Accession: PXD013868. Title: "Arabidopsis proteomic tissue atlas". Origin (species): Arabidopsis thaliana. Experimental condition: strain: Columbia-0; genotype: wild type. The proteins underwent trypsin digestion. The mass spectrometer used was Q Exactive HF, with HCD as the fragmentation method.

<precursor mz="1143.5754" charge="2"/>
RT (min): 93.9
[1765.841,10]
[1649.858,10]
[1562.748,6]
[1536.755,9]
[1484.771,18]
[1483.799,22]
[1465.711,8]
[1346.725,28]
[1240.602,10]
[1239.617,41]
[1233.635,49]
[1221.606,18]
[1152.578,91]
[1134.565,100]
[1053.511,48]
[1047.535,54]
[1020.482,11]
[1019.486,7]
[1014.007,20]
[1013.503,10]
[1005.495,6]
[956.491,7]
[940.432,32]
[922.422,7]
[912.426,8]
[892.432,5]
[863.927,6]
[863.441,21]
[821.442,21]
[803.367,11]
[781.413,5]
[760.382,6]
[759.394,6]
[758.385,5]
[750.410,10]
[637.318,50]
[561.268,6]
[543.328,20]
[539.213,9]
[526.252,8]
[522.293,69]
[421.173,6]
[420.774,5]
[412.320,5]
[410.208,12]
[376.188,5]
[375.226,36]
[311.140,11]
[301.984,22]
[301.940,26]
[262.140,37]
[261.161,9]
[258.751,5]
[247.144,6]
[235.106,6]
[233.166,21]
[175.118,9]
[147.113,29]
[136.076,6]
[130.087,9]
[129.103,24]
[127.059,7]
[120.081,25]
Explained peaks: 147.113: y1 +K | 262.140: y2 +D | 375.226: y3 +L | 522.293: y4 +F | 637.318: y5 +D | 750.410: y6 +I | 821.442: y7 +A | 1047.535: y9 +PE | 1134.565: y10 +S | 1233.635: y11 +V | 1346.725: y12 +L | 1483.799: y13 +H | 863.441: y15^2 +NQ | 956.491: y17^2 +AD | 1013.503: y18^2 +N | 261.161: b2 +FI | 561.268: b5 +NAD | 803.367: b7 +NQ | 940.432: b8 +H | 1053.511: b9 +L | 1152.578: b10 +V | 1239.617: b11 +S | 1465.711: b13 +PE | 1536.755: b14 +A | 1649.858: b15 +I | 129.103: y1-H2O | 130.087: y1-NH3 | 922.422: b8-H2O | 1221.606: b11-H2O | 233.166: a2 | 376.188: internal IDF | 526.252: internal PEAID | 120.081: imm F | 1014.007: y18^2 M+1
Sequence: FINADNQHLVSPEAIDFLDK
How sure: 0.99
Modified residues: none
Theoretical neutral mass: 2285.1328 Da
Precursor mass error: +1.5 ppm
Share of listed intensity explained: 78%
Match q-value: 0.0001
Measured neutral mass: 2285.136 Da